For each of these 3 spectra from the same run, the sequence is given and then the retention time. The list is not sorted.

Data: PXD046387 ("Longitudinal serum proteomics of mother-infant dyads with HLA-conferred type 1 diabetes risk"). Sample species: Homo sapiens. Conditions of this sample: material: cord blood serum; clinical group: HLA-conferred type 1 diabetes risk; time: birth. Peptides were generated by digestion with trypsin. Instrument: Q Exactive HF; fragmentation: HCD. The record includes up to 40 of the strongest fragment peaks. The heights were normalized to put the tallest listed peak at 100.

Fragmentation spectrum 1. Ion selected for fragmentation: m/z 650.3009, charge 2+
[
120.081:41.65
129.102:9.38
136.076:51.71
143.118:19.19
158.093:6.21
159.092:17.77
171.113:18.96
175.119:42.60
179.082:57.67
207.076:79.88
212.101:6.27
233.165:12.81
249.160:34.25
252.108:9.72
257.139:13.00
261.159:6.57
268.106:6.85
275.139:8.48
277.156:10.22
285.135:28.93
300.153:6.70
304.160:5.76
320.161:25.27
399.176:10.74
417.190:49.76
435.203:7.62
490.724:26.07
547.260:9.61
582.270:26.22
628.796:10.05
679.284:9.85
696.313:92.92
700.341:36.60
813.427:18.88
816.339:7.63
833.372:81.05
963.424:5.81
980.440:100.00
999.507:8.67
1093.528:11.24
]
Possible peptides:
* (+43.01)-YIFHNFMER (90%)
Interpreted peaks: imm. F (120.081) | imm. Y (136.076) | y1-NH3 (158.093) | y1 (175.119) | a1 (179.082) | b1 (207.076) | IF-CO internal (233.165) | HN internal (252.108) | FH-CO internal (257.139) | IF internal (261.159) | FH internal (285.135) | y2 (304.160) | b2 (320.161) | FHN internal (399.176) | y6(2+) (417.190) | y3 (435.203) | y7(2+) (490.724) | y8(2+) (547.260) | y4 (582.270) | y5-NH3 (679.284) | y5 (696.313) | y6-NH3 (816.339) | y6 (833.372) | y7 (980.440) | y8 (1093.528)
Elution time: 35.0 minutes

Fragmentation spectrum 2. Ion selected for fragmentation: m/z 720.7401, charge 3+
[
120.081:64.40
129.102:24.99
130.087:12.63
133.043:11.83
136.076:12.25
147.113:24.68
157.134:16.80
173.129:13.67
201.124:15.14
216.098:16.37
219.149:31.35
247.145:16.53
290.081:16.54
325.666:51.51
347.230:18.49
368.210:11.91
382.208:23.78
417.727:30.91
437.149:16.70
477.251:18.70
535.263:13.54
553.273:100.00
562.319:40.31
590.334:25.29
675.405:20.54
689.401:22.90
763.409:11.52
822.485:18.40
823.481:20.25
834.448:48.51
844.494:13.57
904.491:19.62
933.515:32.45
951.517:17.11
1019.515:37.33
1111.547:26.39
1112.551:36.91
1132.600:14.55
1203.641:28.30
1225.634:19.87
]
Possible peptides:
* VFSLAVNLIAIDSQVLCGAVK (99%)
Interpreted peaks: imm. F (120.081) | y1-H2O (129.102) | y1-NH3 (130.087) | y1 (147.113) | a2 (219.149) | b2 (247.145) | y5 (477.251) | y6 (590.334) | y7 (689.401) | b8 (844.494) | y9 (904.491) | y10 (1019.515) | y11 (1132.600) | y12 (1203.641)
Elution time: 40.9 minutes

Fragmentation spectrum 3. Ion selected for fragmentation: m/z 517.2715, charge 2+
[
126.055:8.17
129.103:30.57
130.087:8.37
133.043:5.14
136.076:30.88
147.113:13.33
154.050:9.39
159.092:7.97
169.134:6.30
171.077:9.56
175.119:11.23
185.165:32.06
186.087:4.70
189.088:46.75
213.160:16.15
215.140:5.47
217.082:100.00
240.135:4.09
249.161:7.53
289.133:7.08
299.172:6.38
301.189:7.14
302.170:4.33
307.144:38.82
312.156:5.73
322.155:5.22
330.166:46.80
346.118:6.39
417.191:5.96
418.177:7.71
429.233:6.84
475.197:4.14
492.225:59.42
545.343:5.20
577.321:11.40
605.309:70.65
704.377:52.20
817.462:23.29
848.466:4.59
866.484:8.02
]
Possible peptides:
* SEIVIGQC(+57.02)K (99%)
Interpreted peaks: y1-H2O (129.103) | y1-NH3 (130.087) | imm. C(cam) (133.043) | y1 (147.113) | IV-CO internal (185.165) | GQ internal (186.087) | a2 (189.088) | IV internal (213.160) | b2 (217.082) | y2-H2O (289.133) | IGQ internal (299.172) | a3 (302.170) | y2 (307.144) | b3-H2O (312.156) | b3 (330.166) | GQC(+57.02) internal (346.118) | y3-H2O (417.191) | y3-NH3 (418.177) | b4 (429.233) | y4-NH3 (475.197) | y4 (492.225) | y5 (605.309) | y6 (704.377) | y7 (817.462)
Elution time: 16.1 minutes